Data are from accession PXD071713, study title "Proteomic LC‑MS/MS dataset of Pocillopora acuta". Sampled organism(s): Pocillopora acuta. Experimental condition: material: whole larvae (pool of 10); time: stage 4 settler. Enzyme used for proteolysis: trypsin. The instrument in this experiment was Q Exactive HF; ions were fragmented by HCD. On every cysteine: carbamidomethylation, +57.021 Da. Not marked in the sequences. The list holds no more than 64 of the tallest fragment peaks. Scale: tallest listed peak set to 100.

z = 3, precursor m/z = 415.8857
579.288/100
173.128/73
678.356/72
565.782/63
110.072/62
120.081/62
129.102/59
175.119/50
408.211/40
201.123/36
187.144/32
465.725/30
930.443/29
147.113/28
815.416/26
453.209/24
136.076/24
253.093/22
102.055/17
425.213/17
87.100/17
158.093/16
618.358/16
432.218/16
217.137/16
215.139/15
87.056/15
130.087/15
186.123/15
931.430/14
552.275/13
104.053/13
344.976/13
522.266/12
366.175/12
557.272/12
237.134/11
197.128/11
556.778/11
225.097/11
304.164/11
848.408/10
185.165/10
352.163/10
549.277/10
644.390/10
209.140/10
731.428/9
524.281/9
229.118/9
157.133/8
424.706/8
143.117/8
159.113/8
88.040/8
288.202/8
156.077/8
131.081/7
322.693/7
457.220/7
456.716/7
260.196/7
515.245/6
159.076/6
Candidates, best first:
  NAVLSCLGFHK | 90%
Calculated monoisotopic mass: 1244.6336 Da
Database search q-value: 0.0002
Observed mass: 1244.635 Da
Residues whose order the peaks leave open: N1-L4, S5-G8, F9-H10
Fragment matches: a1 (87.056), imm H (110.072), imm F (120.081), y1-H2O (129.102), y1-NH3 (130.087), y1 (147.113), a2 (158.093), y7^2 (424.706), y9-NH3^2 (522.266), b8 (815.416), y7 (848.408)